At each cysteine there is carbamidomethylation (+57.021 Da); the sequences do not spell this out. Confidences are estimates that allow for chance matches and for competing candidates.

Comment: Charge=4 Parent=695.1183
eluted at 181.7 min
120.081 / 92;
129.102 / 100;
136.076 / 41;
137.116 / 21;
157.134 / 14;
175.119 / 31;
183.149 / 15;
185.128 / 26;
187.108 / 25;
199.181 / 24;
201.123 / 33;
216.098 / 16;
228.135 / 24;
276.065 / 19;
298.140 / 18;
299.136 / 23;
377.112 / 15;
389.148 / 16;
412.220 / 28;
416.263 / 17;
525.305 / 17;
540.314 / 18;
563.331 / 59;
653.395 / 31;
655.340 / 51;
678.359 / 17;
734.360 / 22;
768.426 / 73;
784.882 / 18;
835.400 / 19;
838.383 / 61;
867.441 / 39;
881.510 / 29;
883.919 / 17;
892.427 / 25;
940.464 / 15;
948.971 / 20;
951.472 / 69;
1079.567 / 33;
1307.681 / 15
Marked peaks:
175.119  y1
416.263  y4
563.331  y5
678.359  y6
838.383  y7
951.472  y8
1079.567  y9
1307.681  y11
734.360  y12++
784.882  y13++
835.400  y14++
892.427  y15++
948.971  y16++
655.340  b6
768.426  b7
881.510  b8
883.919  y15-NH3++
940.464  y16-NH3++
201.123  a2
157.134  int LA-CO
185.128  int LA
216.098  int NT
228.135  int NL
276.065  int CD
299.136  int PSN
377.112  int TCD
389.148  int CDL
412.220  int PSNL
525.305  int PSNLL
120.081  imm. F
Plausible peptides: {"DLKPSNLLINTTCDLKICDFGLAR": 0.50, "DLKPSNLLLNTTCDLKICDFGLAR": 0.50}
These differ only by I and L, which have the same mass.

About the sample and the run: Organism of origin: Homo sapiens. Experimental condition: material: breast tumour tissue (FFPE) spiked with super-SILAC mix. The protease used was trypsin. Frag. method: HCD.